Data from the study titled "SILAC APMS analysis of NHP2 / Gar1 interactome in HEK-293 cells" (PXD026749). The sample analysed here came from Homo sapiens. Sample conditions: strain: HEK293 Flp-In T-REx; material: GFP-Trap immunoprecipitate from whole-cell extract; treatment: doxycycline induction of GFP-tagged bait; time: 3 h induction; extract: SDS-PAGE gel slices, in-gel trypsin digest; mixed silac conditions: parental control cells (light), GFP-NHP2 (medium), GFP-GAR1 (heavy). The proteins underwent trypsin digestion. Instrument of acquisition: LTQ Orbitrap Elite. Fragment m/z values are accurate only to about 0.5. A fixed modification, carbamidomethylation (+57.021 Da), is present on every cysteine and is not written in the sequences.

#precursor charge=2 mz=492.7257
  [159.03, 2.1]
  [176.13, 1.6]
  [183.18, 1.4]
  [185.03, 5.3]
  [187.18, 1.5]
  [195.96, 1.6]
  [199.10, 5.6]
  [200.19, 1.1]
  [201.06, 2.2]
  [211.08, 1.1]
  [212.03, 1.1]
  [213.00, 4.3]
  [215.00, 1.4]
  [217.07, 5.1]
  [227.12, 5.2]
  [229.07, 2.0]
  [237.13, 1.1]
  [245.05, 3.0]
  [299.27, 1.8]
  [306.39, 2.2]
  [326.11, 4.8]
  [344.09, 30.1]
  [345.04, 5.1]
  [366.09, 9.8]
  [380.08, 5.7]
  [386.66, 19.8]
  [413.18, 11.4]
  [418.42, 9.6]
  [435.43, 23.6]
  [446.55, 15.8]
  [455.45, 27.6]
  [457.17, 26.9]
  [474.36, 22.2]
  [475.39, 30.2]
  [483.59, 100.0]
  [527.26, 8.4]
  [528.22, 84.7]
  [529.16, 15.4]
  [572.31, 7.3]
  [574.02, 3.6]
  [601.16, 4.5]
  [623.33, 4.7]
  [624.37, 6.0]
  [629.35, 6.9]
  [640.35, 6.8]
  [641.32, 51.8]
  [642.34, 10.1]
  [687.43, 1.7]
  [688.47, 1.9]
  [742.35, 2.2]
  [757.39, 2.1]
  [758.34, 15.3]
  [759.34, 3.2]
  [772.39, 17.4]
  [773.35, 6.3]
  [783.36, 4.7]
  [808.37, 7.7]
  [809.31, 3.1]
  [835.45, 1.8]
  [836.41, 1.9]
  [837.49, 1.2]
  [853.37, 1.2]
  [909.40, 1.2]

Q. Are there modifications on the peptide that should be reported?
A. Yes. Present: a heavy SILAC label on R8.

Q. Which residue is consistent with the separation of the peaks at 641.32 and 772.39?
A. Subtraction gives 131.07, which matches the residue mass of methionine (M) (131.04).

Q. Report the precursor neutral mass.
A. 983.437 Da = 2 × (m/z − 1.00728).

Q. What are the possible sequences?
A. DPMIDNNR[Label:13C(6)15N(4)]
Confidence: near certain

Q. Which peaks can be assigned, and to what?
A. 413.18 -> y3 +NNR[Label:13C(6)15N(4)]; 528.22 -> y4 +D; 641.32 -> y5 +I; 772.39 -> y6 +M; 386.66 -> y6 2+; 435.43 -> y7 2+ +P; 213.00 -> b2 +DP; 344.09 -> b3 +M; 457.17 -> b4 +I; 572.31 -> b5 +D; 623.33 -> y5-H2O; 624.37 -> y5-NH3; 326.11 -> b3-H2O; 783.36 -> b7-NH3; 483.59 -> prec-H2O 2+; 529.16 -> y4 M+1; 642.34 -> y5 M+1; 773.35 -> y6 M+1

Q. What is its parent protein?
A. Protein arginine N-methyltransferase 5 (PRMT5, O14744), residues 527 to 534.

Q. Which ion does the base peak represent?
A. The peak at m/z 483.59 comes from prec-H2O 2+, that is, the whole peptide after loss of water.

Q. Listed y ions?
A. y3, y4, y5, y6 and y7.